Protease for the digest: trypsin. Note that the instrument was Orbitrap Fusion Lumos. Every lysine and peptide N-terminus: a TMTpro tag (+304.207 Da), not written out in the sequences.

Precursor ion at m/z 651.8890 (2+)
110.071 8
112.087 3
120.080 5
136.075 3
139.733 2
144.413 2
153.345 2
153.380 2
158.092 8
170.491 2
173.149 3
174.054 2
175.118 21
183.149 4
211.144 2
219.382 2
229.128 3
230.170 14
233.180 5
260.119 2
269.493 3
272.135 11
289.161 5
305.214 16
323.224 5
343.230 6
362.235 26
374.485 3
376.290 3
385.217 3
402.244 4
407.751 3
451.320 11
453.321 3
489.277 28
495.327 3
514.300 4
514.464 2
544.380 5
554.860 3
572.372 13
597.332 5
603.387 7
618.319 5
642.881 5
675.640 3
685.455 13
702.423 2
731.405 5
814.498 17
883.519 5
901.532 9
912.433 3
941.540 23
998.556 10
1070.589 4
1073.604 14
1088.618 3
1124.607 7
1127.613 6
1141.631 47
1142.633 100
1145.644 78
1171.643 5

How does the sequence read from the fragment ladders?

The precursor at m/z 651.8890 with charge 2+ has a neutral mass of 1301.763 Da.

From the C-terminus, the y series, with water plus one proton (19.018) as its origin:
y1 175.118: +156.100 = R
y 289.161: +114.043 = maybe N, or G + G
y 402.244: +113.083 = L/I
y 489.277: +87.033 = S
y 618.319: +129.042 = E
y 731.405: +113.086 = L/I
y 941.540: +210.135 = a gap (could be L/I + P, in either order)
Last y ion to whole peptide (MH+): 361.23 = G with the terminal +304.21

The b ions, taken from the N-terminus, build up from a proton (1.007):
b1 362.235: +361.228 = G with the terminal +304.21
b3 572.372: +210.137 = a gap (could be L/I + P, in either order)
b4 685.455: +113.083 = L/I
b5 814.498: +129.043 = E
b6 901.532: +87.034 = S

The steps fix G[gap 210.137]LESL[gap 114.043]R, where a mass stands for residues that they leave open. Each L may be isoleucine.

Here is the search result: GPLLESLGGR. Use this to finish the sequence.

210.137 Da is PL, whose residues add up to 210.137.
114.043 Da is GG, whose residues add up to 114.043.
Its calculated mass is 1301.763 Da, and the precursor gives 1301.763.

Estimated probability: 0.99
Annotated peaks: 489.277 -> y5; 362.235 -> b1; 941.540 -> y9; 175.118 -> y1; 814.498 -> b5; 305.214 -> tag ion; 572.372 -> b3; 685.455 -> b4; 272.135 -> y3-NH3; 901.532 -> b6; 158.092 -> y1-NH3; 642.881 -> p-H2O++; 731.405 -> y7; 544.380 -> a3; 289.161 -> y3; 618.319 -> y6; 883.519 -> b6-H2O; 402.244 -> y4; 112.087 -> immonium R-NH3; 385.217 -> y4-NH3